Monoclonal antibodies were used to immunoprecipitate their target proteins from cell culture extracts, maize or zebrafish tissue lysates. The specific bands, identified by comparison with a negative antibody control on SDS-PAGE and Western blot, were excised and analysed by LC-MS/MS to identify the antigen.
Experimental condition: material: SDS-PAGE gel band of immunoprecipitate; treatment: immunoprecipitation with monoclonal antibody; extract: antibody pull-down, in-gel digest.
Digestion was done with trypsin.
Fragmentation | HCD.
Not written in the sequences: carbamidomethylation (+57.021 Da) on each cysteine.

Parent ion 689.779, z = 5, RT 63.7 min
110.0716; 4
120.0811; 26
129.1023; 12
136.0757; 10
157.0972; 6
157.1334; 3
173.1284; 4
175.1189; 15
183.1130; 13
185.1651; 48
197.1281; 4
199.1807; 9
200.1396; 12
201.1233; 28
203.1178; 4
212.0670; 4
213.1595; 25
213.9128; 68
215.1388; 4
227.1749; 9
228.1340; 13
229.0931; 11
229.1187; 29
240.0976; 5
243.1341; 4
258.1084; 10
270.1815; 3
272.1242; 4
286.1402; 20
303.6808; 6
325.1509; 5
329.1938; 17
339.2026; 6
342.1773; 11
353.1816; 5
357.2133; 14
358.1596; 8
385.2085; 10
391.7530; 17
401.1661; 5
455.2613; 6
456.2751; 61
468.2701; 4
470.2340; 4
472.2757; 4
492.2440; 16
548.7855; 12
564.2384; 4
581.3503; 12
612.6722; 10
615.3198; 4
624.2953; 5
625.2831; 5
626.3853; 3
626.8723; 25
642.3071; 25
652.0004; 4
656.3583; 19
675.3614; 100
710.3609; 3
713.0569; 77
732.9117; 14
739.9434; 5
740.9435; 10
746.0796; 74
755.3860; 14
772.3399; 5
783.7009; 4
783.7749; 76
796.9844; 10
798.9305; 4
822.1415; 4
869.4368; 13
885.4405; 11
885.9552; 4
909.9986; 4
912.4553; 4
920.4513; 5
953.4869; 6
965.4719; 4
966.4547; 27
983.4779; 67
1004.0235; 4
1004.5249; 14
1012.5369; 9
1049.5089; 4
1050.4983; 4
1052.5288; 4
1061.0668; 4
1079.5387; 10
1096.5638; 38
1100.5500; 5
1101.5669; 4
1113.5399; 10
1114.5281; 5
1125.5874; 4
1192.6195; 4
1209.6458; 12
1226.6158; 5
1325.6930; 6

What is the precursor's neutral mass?
The calculation (m/z − 1.00728) × 5 returns 3443.859 Da.

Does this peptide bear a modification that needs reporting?
Nope.

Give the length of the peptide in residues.
It contains 31 residues.

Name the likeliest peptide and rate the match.
1. IDGVEQLNNILVIGMTNRPDLIDEALLRPGR (prob. 0.99)

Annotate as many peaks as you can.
{"y1": 175.1189, "y3": 329.1938, "y7++": 391.7530, "y8++": 456.2751, "y11++": 626.8723, "y13++": 732.9117, "y16+++": 612.6722, "y17+++": 656.3583, "y18++": 1012.5369, "y18+++": 675.3614, "y19+++": 713.0569, "y20+++": 746.0796, "y21+++": 783.7749, "b2": 229.1187, "b3": 286.1402, "b4": 385.2085, "b6": 642.3071, "b8": 869.4368, "b9": 983.4779, "b10": 1096.5638, "b11": 1209.6458, "y4-NH3": 468.2701, "y5-NH3": 581.3503, "y16-NH3++": 909.9986, "y18-NH3++": 1004.0235, "b6-H2O": 624.2953, "b6-NH3": 625.2831, "b9-H2O": 965.4719, "b9-NH3": 966.4547, "b10-NH3": 1079.5387, "b11-NH3": 1192.6195, "a2": 201.1233, "a4": 357.2133, "internal-GV-CO": 129.1023, "internal-GV": 157.0972, "internal-LV-CO": 185.1651, "internal-IL-CO": 199.1807, "internal-LN-CO": 200.1396, "internal-LV": 213.1595, "internal-IL": 227.1749, "internal-LN": 228.1340, "internal-NN": 229.0931, "internal-EQ-H2O": 240.0976, "internal-EQ": 258.1084, "internal-VIG": 270.1815, "internal-DGV": 272.1242, "internal-LNN": 342.1773, "internal-IDE": 358.1596, "internal-DGVE": 401.1661, "internal-LNNI": 455.2613, "internal-QLNN": 470.2340}

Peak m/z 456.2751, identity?
Ion: y8++. m/z: 456.2751. Corresponds to the last 8 residues (EALLRPGR), charge 2+.

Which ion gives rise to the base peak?
The m/z 675.3614 peak is y18+++, meaning the last 18 residues (GMTNRPDLIDEALLRPGR), charge 3+.

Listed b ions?
b2, b3, b4, b6, b8, b9, b10 and b11.